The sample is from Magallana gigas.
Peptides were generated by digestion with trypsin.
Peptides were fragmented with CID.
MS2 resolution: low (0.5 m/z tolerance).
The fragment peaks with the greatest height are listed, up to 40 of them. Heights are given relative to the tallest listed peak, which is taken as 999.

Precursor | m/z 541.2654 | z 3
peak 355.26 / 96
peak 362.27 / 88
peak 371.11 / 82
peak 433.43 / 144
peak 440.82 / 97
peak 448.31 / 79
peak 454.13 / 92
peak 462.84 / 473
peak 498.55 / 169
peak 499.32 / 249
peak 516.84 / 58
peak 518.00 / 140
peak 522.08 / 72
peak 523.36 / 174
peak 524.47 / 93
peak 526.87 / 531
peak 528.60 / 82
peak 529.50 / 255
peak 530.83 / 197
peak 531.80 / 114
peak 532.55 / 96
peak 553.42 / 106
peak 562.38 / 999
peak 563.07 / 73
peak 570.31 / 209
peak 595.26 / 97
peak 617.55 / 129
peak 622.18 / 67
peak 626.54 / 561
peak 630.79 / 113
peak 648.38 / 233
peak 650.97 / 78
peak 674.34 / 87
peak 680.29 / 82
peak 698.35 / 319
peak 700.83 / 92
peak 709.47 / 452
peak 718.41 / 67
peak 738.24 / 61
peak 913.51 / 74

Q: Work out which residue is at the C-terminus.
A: The residue is lysine (K).

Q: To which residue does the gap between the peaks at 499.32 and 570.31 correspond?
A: Gap: 70.99 | Match: alanine (A) | Residue mass: 71.04

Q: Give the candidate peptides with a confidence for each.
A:
1. ADALQAGASQFEASAGK	very strong

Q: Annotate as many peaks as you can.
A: 355.26 (y7++); 362.27 (y4); 433.43 (y5); 448.31 (b10-H2O++); 462.84 (y9++); 498.55 (y10++); 499.32 (b5); 518.00 (y11-H2O++); 526.87 (y11++); 530.83 (b11++); 553.42 (y12-H2O++ or b6-NH3); 562.38 (y6); 570.31 (b6); 595.26 (b12++); 617.55 (y13-H2O++); 626.54 (y13++); 630.79 (b13++); 674.34 (b14++); 698.35 (b8); 709.47 (y7); 718.41 (y15++); 913.51 (b10)

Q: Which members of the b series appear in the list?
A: b5, b6, b8, b10, b11, b12, b13 and b14.

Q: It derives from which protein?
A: V-SNARE coiled-coil homology domain-containing protein (A0A8W8K4R1), residues 80 to 96; the same sequence is also encoded elsewhere (other genes: 6).